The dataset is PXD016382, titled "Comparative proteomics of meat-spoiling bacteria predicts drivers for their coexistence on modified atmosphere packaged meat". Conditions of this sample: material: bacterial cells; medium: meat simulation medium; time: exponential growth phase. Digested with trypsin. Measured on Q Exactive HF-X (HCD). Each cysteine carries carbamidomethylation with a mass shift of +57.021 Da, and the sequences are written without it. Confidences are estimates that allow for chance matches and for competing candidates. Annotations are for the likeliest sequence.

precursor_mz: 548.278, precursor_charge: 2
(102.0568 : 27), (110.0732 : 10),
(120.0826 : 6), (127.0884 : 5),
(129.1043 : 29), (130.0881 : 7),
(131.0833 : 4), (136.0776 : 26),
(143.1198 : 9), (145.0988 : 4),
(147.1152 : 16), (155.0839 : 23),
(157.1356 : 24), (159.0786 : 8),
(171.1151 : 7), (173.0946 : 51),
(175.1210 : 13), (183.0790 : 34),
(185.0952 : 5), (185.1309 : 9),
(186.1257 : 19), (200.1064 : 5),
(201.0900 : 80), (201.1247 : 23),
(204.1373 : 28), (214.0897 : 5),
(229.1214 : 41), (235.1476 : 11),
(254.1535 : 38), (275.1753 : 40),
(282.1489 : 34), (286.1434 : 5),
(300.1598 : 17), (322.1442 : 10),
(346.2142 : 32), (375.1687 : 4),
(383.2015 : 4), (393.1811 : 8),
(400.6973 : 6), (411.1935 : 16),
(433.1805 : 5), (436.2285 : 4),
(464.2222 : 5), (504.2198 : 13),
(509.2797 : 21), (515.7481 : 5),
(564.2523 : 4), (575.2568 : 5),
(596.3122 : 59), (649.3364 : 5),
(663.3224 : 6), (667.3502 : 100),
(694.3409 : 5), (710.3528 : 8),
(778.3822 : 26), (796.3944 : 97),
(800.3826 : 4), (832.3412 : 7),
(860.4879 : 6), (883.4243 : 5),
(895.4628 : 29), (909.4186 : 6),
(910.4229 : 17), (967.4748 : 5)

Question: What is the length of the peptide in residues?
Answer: The peptide has 11 residues.

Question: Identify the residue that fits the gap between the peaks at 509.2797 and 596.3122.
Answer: Delta = 87.0325; match: serine (S) (residue mass 87.0320).

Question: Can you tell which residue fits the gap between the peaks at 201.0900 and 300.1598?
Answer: The step is 99.0698; valine (V) has residue mass 99.0684 and matches it.

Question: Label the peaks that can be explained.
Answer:
147.1152 y1
204.1373 y2
275.1753 y3
346.2142 y4
509.2797 y5
596.3122 y6
667.3502 y7
796.3944 y8
895.4628 y9
201.0900 b2
300.1598 b3
129.1043 y1-H2O
130.0881 y1-NH3
186.1257 y2-H2O
649.3364 y7-H2O
778.3822 y8-H2O
183.0790 b2-H2O
282.1489 b3-H2O
411.1935 b4-H2O
102.0568 a1
173.0946 a2
131.0833 AS-CO internal
143.1198 AV-CO internal
159.0786 AS internal
171.1151 AV internal
200.1064 AAG internal
201.1247 VE-CO internal
229.1214 VE internal
322.1442 ASY internal
393.1811 ASYA internal
136.0776 imm(Y)

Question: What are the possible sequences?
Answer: EAVEASYAAGK
Match confidence: 99%
Runners-up: n/a